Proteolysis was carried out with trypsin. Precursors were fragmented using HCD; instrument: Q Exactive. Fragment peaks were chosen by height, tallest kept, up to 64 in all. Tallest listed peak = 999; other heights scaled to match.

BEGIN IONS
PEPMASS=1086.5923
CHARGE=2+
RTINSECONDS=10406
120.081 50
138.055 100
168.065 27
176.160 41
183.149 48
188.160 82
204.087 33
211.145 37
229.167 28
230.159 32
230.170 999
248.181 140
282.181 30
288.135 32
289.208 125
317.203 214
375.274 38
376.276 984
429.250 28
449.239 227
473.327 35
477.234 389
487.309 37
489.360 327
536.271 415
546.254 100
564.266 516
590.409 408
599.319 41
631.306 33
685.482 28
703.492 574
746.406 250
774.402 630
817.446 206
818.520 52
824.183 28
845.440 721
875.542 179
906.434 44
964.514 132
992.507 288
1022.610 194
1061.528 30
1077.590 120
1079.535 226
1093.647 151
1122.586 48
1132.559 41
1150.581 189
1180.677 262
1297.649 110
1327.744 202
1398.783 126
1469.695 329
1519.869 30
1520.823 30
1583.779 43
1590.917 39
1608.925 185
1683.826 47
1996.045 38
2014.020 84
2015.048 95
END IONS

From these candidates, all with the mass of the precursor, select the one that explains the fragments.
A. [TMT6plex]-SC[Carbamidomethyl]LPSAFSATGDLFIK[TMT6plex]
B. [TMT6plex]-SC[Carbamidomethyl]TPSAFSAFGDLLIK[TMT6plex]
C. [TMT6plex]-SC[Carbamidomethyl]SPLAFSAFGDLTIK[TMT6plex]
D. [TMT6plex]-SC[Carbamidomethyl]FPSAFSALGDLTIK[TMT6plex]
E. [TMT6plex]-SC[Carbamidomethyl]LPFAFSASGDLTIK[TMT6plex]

Choose C, [TMT6plex]-SC[Carbamidomethyl]SPLAFSAFGDLTIK[TMT6plex]. The matched b and y ions number 15 for A, 5 for B, 23 for C, 11 for D and 11 for E.

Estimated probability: 99%
Explained peaks: 376.28 (y1) | 489.36 (y2) | 590.41 (y3) | 703.49 (y4) | 818.52 (y5) | 875.54 (y6) | 1022.61 (y7) | 1093.65 (y8) | 1180.68 (y9) | 1327.74 (y10) | 1398.78 (y11) | 1608.93 (y13) | 317.20 (b1) | 477.23 (b2) | 564.27 (b3) | 774.40 (b5) | 845.44 (b6) | 992.51 (b7) | 1079.54 (b8) | 1150.58 (b9) | 1297.65 (b10) | 1469.70 (b12) | 1683.83 (b14) | 685.48 (y4-H2O) | 1590.92 (y13-H2O) | 546.25 (b3-H2O) | 1061.53 (b8-H2O) | 1132.56 (b9-H2O) | 289.21 (a1) | 449.24 (a2) | 536.27 (a3) | 746.41 (a5) | 817.45 (a6) | 964.51 (a7) | 1122.59 (a9) | 1077.59 (precursor-H2O^2) | 183.15 (int(PL-CO)) | 211.15 (int(PL)) | 282.18 (int(PLA)) | 429.25 (int(PLAF)) | 120.08 (imm(F)) | 230.17 (cleaved tag)